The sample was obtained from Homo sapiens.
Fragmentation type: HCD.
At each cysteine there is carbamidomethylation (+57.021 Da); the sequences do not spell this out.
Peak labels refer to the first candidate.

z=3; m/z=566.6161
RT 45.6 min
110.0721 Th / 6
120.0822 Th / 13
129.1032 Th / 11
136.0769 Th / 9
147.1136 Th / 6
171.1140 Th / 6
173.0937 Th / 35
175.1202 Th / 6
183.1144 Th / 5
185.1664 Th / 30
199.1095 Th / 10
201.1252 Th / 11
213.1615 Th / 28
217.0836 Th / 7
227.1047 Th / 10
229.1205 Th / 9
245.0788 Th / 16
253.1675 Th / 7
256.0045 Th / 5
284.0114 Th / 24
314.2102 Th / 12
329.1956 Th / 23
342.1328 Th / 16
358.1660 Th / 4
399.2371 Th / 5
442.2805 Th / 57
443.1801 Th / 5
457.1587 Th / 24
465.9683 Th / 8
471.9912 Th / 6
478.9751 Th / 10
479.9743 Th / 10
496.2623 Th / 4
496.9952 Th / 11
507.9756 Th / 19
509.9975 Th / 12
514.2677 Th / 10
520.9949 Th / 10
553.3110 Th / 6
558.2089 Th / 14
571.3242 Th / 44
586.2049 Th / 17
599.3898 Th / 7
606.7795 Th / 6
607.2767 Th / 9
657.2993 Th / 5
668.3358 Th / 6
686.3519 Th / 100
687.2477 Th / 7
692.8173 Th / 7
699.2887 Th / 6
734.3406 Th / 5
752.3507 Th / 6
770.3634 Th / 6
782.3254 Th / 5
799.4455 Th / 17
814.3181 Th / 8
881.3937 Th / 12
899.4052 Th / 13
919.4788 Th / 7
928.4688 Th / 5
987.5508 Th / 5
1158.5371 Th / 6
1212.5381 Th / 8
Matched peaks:
y2+ +PG 173.09
y3+ +R 329.20
y4+ +L 442.28
y5+ +E 571.32
y6+ +D 686.35
y10+ 1158.54
y12++ +PE 692.82
b2+ +LV 213.16
b3+ +T 314.21
b7+ 770.36
b8+ +E 899.41
y5-H2O+ 553.31
y6-H2O+ 668.34
y13-H2O++ 734.34
b7-H2O+ 752.35
b8-H2O+ 881.39
a2+ 185.17
internal TP-CO 171.11
internal VT-H2O 183.11
internal TP 199.11
internal VT 201.13
internal ED-CO 217.08
internal PE 227.10
internal LD 229.12
internal ED 245.08
internal PED 342.13
internal DEL 358.17
internal ELR 399.24
internal TPED 443.18
internal PEDD 457.16
internal DELR 514.27
internal PEDDE 586.20
internal PEDDEL 699.29
First choice: LVTPEDDELDELRPG, probability 99%
Modifications: none
Molecular formula: C72H116N18O29
Error: +6.4 ppm
Matched intensity: 67%
Backbone bonds with an ion: 10 of 14
Observed mass: 1696.826 Da
Stretches of unproven order: L1-V2, P4-E5, P14-G15